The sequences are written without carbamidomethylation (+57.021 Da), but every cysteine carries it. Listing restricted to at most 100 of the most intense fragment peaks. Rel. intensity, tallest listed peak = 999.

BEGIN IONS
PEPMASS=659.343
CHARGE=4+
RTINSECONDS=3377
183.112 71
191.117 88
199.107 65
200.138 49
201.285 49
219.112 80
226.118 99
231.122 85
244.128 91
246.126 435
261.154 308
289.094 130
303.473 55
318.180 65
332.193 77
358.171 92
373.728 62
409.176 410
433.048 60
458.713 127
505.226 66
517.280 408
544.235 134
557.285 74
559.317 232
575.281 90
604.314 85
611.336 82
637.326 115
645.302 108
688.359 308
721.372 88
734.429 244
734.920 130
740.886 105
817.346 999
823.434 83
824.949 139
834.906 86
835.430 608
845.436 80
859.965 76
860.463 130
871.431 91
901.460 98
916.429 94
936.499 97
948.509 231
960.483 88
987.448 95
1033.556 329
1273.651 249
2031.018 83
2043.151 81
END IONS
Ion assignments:
| m/z | ion |
|---|---|
| 261.154 | y2 |
| 332.193 | y3 |
| 559.317 | y5 |
| 688.359 | y6 |
| 835.430 | y7 |
| 948.509 | y8 |
| 1273.651 | y11 |
| 637.326 | y11++ |
| 859.965 | y15++ |
| 645.302 | b6 |
| 817.346 | b8 |
| 409.176 | b8++ |
| 916.429 | b9 |
| 458.713 | b9++ |
| 987.448 | b10 |
| 244.128 | y2-NH3 |
| 834.906 | b16-H2O++ |
| 246.126 | a2 |
| 191.117 | internal-AF-CO |
| 219.112 | internal-AF |
| 318.180 | internal-VAF |
| 860.463 | y15++ isotope |
Assignment: CLKDGAGDVAFVKHSTIFENLANK
Probability: 90%
Other contenders: none
PTMs: only the fixed ones
Molecular formula: C116H184N32O36S
Calculated mass: 2633.3272 Da
Share of listed intensity explained: 59%
Bonds covered: 11 of 23
Taxon: Homo sapiens
Observed mass: 2633.343 Da
Residues whose order the peaks leave open: C1-A6, G7-D8, F11-K13, H14-T16, N20-L21, N23-K24

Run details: Organism: Homo sapiens. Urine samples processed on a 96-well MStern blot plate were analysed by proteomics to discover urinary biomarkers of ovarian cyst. Cleaved with trypsin. Fragment ions were generated by HCD.